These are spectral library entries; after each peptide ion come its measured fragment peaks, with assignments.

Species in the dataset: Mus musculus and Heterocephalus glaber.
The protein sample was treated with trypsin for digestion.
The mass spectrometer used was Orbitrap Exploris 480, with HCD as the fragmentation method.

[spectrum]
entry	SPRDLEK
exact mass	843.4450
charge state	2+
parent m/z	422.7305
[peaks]
* {129.1025, 41} (y1-H2O)
* {130.0748, 3}
* {130.0864, 38} (y1-NH3)
* {147.1130, 43} (y1)
* {157.0977, 4} (a2)
* {175.1187, 7}
* {227.9268, 5}
* {227.9583, 7}
* {228.6136, 4} (b4^2+)
* {231.0971, 5}
* {235.1381, 3}
* {240.1340, 7}
* {241.0811, 3}
* {243.1503, 5}
* {243.6538, 8}
* {258.1461, 11} (y2-H2O)
* {259.0932, 8}
* {271.1577, 7}
* {276.1552, 7} (y2)
* {292.6842, 3}
* {293.1881, 9}
* {306.1571, 3}
* {335.6800, 3}
* {341.1946, 4} (b3)
* {349.6790, 3} (b6^2+)
* {357.7083, 3}
* {359.2055, 4}
* {369.1878, 2} (int PRD)
* {370.7026, 6} (y6-NH3^2+)
* {379.2141, 12} (y6^2+)
* {384.2343, 5}
* {389.2390, 11} (y3)
* {407.7241, 6}
* {413.2253, 10}
* {413.7249, 13} (precursor-H2O^2+)
* {414.2204, 7} (precursor-NH3^2+)
* {439.1948, 5} (b4-NH3)
* {456.2204, 50} (b4)
* {468.2720, 6}
* {469.2689, 8}
* {482.2748, 3} (int PRDL)
* {485.2948, 7}
* {486.3004, 9}
* {504.2686, 3} (y4)
* {511.3024, 3}
* {519.7912, 3}
* {541.3090, 19} (a5)
* {552.2874, 3}
* {568.3301, 4}
* {569.3055, 44} (b5)
* {585.3724, 2}
* {611.3221, 7}
* {640.3364, 2}
* {642.3607, 2} (y5-H2O)
* {654.3582, 3}
* {660.3710, 4} (y5)
* {668.3374, 6}
* {670.3518, 38} (a6)
* {680.3338, 2} (b6-H2O)
* {681.3289, 3} (b6-NH3)
* {698.3475, 100} (b6)
* {715.3780, 8}
* {716.3606, 16}
* {757.4229, 2} (y6)
ID confidence: 99%